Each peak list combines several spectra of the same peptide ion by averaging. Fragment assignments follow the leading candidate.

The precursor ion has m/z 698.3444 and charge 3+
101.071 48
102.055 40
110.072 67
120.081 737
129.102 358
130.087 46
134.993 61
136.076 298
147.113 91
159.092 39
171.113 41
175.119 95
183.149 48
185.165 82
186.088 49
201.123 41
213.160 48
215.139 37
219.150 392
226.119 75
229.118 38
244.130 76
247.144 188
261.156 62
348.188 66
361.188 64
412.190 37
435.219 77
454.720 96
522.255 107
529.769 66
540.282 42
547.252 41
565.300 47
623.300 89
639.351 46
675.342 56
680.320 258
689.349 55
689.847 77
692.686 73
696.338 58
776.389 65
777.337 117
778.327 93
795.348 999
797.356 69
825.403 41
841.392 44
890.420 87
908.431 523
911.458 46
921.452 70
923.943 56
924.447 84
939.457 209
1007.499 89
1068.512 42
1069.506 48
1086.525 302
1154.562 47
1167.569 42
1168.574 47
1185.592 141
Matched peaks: 147.113 -> y1 +K; 261.156 -> y2 +N; 348.188 -> y3 +S; 435.219 -> y4 +S; 522.255 -> y5 +S; 623.300 -> y6 +T; 680.320 -> y7 +G; 795.348 -> y8 +N(deam); 908.431 -> y9 +L; 454.720 -> y9 2+; 1007.499 -> y10 +V; 1154.562 -> y11 +F; 923.943 -> y17 2+; 247.144 -> b2 +VF; 361.188 -> b3 +N; 547.252 -> b5 +AD; 675.342 -> b6 +K; 776.389 -> b7 +T; 939.457 -> b8 +Y; 1086.525 -> b9 +F; 1185.592 -> b10 +V; 129.102 -> y1-H2O; 130.087 -> y1-NH3; 244.130 -> y2-NH3; 777.337 -> y8-H2O; 778.327 -> y8-NH3; 890.420 -> y9-H2O; 921.452 -> b8-H2O; 1068.512 -> b9-H2O; 1069.506 -> b9-NH3; 1168.574 -> b10-NH3; 219.150 -> a2; 911.458 -> a8; 185.165 -> int VL-CO; 186.088 -> int NA; 201.123 -> int LN(deam)-CO; 213.160 -> int VL; 229.118 -> int LN(deam); 412.190 -> int TYF; 540.282 -> int KTYF; 120.081 -> imm(F); 136.076 -> imm(Y); 924.447 -> y17 2+ M+1
Likeliest peptide: VFNADKTYFVLN(deam)GTSSSNK
Chance of being right: 99%
Modifications: deamidation on N12
Molecular formula: C93H141N23O32
Theoretical neutral mass: 2092.0113 Da
Explained intensity: 85%
Protein match: Inducible ornithine decarboxylase (speF, P24169)
Location: 186-204

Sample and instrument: The sample was prepared from Escherichia coli. Fragment ions were generated by HCD.